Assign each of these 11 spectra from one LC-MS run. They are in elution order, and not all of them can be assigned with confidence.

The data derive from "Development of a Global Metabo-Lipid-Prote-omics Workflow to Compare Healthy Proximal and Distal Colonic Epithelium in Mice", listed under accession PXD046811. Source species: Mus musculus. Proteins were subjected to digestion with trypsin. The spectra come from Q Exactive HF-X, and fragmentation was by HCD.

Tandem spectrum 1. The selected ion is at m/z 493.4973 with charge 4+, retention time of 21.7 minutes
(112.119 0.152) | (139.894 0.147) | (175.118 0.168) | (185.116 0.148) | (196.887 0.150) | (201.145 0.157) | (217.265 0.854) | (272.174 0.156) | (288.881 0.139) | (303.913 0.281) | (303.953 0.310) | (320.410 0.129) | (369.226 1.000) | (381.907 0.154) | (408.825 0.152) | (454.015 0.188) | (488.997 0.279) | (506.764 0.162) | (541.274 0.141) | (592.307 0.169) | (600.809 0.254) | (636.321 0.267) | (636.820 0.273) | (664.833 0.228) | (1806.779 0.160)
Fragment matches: {"369.226": "y3", "488.997": "precursor-NH3++++", "636.820": "b11++ iso1", "636.321": "b11++", "600.809": "b10++", "664.833": "b12++", "175.118": "y1", "506.764": "b8++", "272.174": "y2", "185.116": "y3++", "541.274": "y5"}
Putative peptide: TRRPKEEDTSAGTGDPPR isolated at M+1, probability 0.90
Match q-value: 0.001 | Residues whose order the peaks leave open: T1-D8, T9-S10, G14-D15

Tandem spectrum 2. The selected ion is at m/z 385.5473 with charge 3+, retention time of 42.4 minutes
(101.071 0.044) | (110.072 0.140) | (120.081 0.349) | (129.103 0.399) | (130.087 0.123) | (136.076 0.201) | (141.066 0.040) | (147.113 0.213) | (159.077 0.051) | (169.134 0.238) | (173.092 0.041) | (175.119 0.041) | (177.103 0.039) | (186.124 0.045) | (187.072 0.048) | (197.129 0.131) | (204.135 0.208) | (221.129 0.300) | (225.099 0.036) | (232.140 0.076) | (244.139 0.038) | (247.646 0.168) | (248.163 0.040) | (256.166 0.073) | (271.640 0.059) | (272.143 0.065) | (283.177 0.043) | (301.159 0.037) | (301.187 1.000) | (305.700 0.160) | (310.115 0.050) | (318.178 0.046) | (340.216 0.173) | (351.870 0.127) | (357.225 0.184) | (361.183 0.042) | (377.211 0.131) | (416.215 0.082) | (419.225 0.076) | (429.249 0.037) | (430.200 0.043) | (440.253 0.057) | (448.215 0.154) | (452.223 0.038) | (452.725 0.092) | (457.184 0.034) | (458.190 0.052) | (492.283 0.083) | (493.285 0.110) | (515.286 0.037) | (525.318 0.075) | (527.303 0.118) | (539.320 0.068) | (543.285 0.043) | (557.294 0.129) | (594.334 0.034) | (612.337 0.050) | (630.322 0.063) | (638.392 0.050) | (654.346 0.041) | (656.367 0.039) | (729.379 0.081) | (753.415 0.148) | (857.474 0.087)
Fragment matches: {"357.225": "b3", "232.140": "y2", "525.318": "b5", "272.143": "y5++", "630.322": "y6", "612.337": "b6", "430.200": "y4", "543.285": "y5", "361.183": "y3", "175.119": "y1", "244.139": "b2", "594.334": "b6-H2O"}
Putative peptide: SRLPASLS[Dehydrated]EGR, probability 0.20; alternatively SRLPAS[Dehydrated]LSEGR, probability 0.10
Too few site-determining ions to place the modification firmly.

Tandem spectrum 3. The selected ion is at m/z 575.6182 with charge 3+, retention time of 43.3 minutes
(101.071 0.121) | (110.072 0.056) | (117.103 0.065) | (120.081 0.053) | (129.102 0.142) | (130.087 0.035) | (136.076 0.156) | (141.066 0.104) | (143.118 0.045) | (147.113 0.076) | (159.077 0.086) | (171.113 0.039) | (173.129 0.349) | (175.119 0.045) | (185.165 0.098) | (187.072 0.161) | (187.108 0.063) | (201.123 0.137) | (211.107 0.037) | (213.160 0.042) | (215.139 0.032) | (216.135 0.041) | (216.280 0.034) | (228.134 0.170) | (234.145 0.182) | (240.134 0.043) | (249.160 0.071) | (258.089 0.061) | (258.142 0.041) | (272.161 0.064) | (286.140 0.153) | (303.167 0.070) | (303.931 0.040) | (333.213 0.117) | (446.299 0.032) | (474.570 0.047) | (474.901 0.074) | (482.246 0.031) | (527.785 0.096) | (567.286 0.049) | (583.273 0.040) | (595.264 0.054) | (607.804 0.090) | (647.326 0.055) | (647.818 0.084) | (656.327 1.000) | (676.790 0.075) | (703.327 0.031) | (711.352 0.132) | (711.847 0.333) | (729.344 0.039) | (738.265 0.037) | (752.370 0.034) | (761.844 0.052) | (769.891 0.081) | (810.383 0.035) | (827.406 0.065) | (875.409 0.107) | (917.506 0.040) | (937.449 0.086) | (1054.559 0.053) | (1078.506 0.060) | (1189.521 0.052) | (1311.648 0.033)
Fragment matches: {"656.327": "y11++", "711.847": "y12-NH3++", "234.145": "y2", "228.134": "internal VQ", "187.072": "b2", "286.140": "b3", "129.102": "y1-H2O", "711.352": "y12-H2O++", "101.071": "Q immonium", "333.213": "y3", "185.165": "internal IV-CO", "527.785": "y9++", "607.804": "y10++", "159.077": "a2", "647.818": "y11-NH3++", "769.891": "y13++", "147.113": "y1", "827.406": "y14++", "187.108": "internal VS", "258.089": "internal PC[Carbamidomethyl]", "110.072": "H immonium", "647.326": "y11-H2O++", "1054.559": "y9", "213.160": "internal IV", "258.142": "a3", "216.135": "y2-H2O", "917.506": "y8", "738.265": "internal PC[Carbamidomethyl]HNND", "130.087": "y1-NH3", "1311.648": "y11", "446.299": "y4", "215.139": "y4-NH3++"}
Putative peptide: ADVQPC[Carbamidomethyl]HNNDKIVSK, probability 0.99
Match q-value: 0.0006 | Residues whose order the peaks leave open: N8-K11

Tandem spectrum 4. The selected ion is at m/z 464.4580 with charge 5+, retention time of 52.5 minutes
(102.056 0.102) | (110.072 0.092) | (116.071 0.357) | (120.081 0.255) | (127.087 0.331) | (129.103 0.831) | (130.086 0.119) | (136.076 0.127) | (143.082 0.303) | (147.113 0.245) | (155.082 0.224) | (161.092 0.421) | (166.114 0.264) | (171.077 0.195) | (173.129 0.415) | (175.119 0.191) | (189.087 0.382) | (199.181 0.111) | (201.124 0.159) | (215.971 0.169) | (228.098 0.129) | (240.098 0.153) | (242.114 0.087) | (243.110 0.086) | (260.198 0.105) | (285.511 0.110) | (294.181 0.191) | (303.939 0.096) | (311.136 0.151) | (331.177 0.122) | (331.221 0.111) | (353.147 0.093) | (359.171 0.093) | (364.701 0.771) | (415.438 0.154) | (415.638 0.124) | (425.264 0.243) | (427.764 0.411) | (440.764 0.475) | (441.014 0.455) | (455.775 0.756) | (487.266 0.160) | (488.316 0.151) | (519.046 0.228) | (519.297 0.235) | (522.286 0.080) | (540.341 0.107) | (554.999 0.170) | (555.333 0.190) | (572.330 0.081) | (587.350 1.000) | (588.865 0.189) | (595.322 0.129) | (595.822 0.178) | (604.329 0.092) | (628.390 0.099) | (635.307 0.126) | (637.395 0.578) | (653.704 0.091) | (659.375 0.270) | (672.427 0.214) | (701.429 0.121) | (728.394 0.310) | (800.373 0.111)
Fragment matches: {"587.350": "y16+++", "637.395": "y11++", "161.092": "a2", "427.764": "y7++", "189.087": "b2", "659.375": "y18+++", "166.114": "y2++", "120.081": "F immonium", "425.264": "y11+++", "171.077": "b2-H2O", "175.119": "y1", "555.333": "y15+++ iso1", "588.865": "y10++", "554.999": "y15+++", "487.266": "internal PGGFK", "415.438": "y19^5", "228.098": "b3-H2O", "415.638": "y19^5 iso1", "331.221": "y2", "285.511": "y7+++", "540.341": "y9++", "102.056": "E immonium", "628.390": "y11-H2O++", "359.171": "internal PGGF", "242.114": "internal GPS"}
Putative peptide: STGPSEPGGFKPPPKPVIVDRR, probability 0.99
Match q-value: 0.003 | Residues whose order the peaks leave open: S1-T2, S5-E6, G8-K11, P14-K15, P16-D20

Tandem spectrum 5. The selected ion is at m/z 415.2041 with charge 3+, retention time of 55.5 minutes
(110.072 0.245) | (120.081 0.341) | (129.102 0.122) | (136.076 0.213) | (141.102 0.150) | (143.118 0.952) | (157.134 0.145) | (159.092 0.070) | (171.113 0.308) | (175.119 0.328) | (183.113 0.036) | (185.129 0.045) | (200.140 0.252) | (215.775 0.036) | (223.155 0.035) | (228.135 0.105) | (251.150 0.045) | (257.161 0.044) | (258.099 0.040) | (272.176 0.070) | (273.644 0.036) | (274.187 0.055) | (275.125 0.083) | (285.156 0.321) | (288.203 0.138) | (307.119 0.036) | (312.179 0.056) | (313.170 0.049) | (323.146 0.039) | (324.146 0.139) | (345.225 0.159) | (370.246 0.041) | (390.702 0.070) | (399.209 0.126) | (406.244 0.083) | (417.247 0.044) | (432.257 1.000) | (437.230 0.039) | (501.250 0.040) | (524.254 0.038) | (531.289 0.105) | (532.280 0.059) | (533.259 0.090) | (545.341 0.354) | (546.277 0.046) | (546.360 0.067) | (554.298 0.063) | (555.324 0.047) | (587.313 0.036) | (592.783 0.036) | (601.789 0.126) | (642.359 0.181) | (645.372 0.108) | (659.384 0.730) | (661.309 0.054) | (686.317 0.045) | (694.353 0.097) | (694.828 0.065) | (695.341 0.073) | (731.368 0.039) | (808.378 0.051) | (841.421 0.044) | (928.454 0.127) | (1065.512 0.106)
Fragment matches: {"120.081": "F immonium", "175.119": "y1", "110.072": "H immonium", "399.209": "y3", "312.179": "y2", "661.309": "y5", "808.378": "y6", "546.277": "y4", "323.146": "b3", "273.644": "y4++"}
Putative peptide: GQHLFDFSHR, probability 0.90
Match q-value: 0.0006 | Residues whose order the peaks leave open: G1-H3

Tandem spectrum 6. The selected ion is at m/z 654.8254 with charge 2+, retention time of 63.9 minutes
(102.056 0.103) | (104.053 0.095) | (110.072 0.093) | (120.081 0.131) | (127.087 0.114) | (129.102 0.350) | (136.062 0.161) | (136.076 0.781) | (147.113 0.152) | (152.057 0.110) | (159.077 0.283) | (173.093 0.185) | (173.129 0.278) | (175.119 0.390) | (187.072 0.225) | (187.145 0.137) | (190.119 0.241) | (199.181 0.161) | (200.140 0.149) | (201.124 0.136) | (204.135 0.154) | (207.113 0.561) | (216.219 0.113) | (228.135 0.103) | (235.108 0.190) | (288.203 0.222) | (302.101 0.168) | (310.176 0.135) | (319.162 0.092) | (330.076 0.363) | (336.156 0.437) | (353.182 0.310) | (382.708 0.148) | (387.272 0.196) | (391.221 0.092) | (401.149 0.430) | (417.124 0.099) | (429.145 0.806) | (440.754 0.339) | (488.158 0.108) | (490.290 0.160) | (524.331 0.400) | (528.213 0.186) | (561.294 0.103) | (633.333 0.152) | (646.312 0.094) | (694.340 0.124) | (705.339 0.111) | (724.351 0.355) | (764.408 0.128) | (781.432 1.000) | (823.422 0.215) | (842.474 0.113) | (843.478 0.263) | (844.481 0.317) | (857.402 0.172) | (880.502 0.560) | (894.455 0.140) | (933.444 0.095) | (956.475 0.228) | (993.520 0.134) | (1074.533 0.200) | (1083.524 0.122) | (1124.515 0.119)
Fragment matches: {"781.432": "y6", "429.145": "b4", "880.502": "y7", "401.149": "a4", "524.331": "y4", "175.119": "y1", "330.076": "b3", "440.754": "y7++", "288.203": "y2", "387.272": "y3", "528.213": "b5", "490.290": "y8++", "382.708": "y6-NH3++", "764.408": "y6-NH3", "102.056": "E immonium", "646.312": "precursor-NH3++", "110.072": "H immonium", "391.221": "y6++"}
Putative peptide: C[Pyro-carbamidomethyl]GEVVQEHVIR, probability 0.70

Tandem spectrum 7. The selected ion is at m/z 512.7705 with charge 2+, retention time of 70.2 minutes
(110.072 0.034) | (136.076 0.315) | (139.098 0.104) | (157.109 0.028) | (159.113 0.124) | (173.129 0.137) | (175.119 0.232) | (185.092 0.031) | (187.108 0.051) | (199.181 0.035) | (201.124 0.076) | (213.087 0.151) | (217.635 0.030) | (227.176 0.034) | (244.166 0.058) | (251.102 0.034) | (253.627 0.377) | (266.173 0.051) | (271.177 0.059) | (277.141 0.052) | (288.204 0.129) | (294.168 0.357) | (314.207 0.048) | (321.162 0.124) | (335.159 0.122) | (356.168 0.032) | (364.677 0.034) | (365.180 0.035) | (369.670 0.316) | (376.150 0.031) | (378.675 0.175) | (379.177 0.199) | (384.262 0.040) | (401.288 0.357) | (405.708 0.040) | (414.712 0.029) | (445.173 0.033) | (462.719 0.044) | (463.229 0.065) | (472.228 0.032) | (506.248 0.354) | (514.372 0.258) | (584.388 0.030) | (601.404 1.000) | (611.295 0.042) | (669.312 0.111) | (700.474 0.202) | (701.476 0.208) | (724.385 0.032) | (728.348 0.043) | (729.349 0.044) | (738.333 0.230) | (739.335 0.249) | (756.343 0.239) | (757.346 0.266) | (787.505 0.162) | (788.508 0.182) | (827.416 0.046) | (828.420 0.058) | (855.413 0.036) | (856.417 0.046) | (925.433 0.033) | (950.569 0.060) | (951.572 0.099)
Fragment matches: {"136.076": "Y immonium", "175.119": "y1", "321.162": "y2-NH3", "611.295": "y4", "724.385": "y5", "157.109": "y1-H2O"}
Putative peptide: EAVLC[Carbamidomethyl]LYR isolated at M+1, probability 0.30

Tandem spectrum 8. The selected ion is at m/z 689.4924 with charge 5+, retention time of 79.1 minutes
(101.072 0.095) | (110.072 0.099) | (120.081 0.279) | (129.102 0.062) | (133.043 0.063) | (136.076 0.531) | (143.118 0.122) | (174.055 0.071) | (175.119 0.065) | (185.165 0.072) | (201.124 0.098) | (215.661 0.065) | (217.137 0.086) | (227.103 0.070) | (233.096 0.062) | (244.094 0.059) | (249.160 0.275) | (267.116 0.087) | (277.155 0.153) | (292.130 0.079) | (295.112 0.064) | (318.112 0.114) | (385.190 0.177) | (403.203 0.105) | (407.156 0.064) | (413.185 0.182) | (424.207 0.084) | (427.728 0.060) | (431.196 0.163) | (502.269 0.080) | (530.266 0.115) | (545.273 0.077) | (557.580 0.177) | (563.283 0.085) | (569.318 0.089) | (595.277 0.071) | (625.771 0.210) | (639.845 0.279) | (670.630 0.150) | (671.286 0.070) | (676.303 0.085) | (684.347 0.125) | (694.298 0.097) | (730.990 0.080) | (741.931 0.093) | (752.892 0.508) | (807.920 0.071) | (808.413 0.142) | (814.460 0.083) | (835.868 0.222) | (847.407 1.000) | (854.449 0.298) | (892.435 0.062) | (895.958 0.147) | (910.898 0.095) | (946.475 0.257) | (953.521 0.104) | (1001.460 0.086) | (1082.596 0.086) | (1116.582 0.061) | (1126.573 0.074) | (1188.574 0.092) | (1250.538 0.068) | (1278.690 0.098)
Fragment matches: {"136.076": "Y immonium", "120.081": "F immonium", "835.868": "y14++", "625.771": "y11++", "557.580": "y14+++", "143.118": "a2", "110.072": "H immonium", "694.298": "y12++", "101.072": "Q immonium", "676.303": "y17+++", "595.277": "y15+++", "1250.538": "y11", "175.119": "y1", "407.156": "internal YQD", "133.043": "C(cam) immonium"}
Putative peptide: GLNC[Carbamidomethyl]EQC[Carbamidomethyl]QDFYQDLPWHPAEDGHTHAC[Carbamidomethyl]R isolated at M+2, probability 0.55

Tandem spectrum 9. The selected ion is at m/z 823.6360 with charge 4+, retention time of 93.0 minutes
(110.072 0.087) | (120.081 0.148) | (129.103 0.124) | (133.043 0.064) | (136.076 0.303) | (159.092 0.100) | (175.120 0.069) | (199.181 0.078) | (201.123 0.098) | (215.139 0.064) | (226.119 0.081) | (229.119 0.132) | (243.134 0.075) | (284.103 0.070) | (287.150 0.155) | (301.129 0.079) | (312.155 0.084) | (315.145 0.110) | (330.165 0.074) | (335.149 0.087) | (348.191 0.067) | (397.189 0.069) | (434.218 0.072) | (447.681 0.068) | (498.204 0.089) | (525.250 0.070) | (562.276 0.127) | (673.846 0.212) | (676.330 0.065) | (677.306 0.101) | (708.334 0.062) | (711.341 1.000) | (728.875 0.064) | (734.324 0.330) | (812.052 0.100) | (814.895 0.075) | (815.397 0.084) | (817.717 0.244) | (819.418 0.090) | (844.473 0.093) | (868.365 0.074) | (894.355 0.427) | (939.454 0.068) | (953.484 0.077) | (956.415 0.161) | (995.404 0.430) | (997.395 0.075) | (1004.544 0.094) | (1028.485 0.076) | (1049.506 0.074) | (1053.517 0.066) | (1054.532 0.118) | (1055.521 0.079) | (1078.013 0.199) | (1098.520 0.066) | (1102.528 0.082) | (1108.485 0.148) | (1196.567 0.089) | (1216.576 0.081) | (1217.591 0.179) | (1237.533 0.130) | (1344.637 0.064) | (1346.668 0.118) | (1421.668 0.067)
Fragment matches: {"136.076": "Y immonium", "956.415": "y16++", "120.081": "F immonium", "229.119": "b2", "129.103": "y1-H2O", "159.092": "W immonium", "201.123": "a2", "1004.544": "b9", "110.072": "H immonium", "868.365": "y7", "133.043": "C(cam) immonium", "708.334": "y6"}
Putative peptide: LDSLHPDLIYNVSWNHN[Deamidated]GSLFC[Carbamidomethyl]SAC[Carbamidomethyl]KDK, probability 0.45; alternatively LDSLHPDLIYNVSWN[Deamidated]HNGSLFC[Carbamidomethyl]SAC[Carbamidomethyl]KDK, probability 0.10
Too few site-determining ions to place the modification firmly.

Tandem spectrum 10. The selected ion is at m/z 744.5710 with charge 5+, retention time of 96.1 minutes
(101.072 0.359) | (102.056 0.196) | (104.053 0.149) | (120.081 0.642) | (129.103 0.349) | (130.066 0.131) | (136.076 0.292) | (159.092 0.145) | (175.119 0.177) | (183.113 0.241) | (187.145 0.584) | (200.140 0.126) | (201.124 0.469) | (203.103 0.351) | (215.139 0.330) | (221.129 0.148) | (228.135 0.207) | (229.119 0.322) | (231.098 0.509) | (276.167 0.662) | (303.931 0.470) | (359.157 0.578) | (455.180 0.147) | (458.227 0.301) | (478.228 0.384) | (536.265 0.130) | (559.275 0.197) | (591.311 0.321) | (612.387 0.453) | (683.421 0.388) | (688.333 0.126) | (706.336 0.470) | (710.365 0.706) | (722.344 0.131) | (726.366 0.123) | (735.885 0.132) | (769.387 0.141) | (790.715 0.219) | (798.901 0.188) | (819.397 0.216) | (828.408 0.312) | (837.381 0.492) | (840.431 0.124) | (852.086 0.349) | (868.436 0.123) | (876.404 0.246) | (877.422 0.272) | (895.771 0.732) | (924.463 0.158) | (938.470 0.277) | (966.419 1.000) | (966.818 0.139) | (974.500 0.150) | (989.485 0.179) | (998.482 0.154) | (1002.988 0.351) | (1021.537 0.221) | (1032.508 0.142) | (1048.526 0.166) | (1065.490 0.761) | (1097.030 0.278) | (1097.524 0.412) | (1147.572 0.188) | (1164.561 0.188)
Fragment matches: {"966.419": "y8", "1065.490": "y9", "710.365": "b12-NH3++", "276.167": "y2", "120.081": "F immonium", "359.157": "internal TEQ", "837.381": "y7", "706.336": "y6", "478.228": "y4", "101.072": "Q immonium", "1002.988": "y19-H2O++", "591.311": "y5", "458.227": "internal TEQV", "938.470": "b16-H2O++", "102.056": "E immonium", "1164.561": "y10", "1147.572": "b31+++", "175.119": "y1", "104.053": "M immonium", "159.092": "W immonium", "688.333": "y6-H2O"}
Putative peptide: HVKLGPTEMWRTEQVTFGGPTAQVVEMDLSDTR isolated at M+3, probability 0.70; alternatively HVKLGPTEMWRTEQ[Deamidated]VTFGGPTAQVVEMDLSDTR isolated at M+2, probability 0.10; alternatively HVKLGPTEMWRTEQVTFGGPTAQ[Deamidated]VVEMDLSDTR isolated at M+2, probability 0.05
The 1 Da shift has two readings: isotope or deamidation.

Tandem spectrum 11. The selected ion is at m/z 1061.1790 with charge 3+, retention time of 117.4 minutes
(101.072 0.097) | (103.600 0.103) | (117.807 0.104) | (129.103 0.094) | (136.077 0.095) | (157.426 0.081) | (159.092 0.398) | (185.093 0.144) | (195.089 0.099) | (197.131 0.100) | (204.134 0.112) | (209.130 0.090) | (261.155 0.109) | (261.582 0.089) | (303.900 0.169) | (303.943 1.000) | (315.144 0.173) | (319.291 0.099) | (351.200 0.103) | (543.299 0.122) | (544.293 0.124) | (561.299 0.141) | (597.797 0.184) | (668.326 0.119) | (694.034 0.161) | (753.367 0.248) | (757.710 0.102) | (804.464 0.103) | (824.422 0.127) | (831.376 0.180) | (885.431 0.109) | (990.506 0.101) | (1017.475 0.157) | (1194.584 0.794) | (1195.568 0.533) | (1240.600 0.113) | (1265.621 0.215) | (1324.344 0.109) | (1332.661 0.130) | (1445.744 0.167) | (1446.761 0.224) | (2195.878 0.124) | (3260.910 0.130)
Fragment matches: {"1194.584": "y11", "159.092": "W immonium", "753.367": "y7", "1265.621": "y12", "597.797": "y11++", "831.376": "b8", "1017.475": "b9", "824.422": "y8", "668.326": "b7", "1240.600": "b11-H2O", "204.134": "y2", "261.155": "y3", "195.089": "b2", "101.072": "Q immonium", "136.077": "Y immonium", "129.103": "y1-H2O"}
Putative peptide: GHTMGALYWQLNDIWQAPSWASLEYGGK isolated at M+2, probability 0.85
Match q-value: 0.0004 | Residues whose order the peaks leave open: G1-H2, T3-L7, Q10-Q16, P18-W20, S22-Y25, G27-K28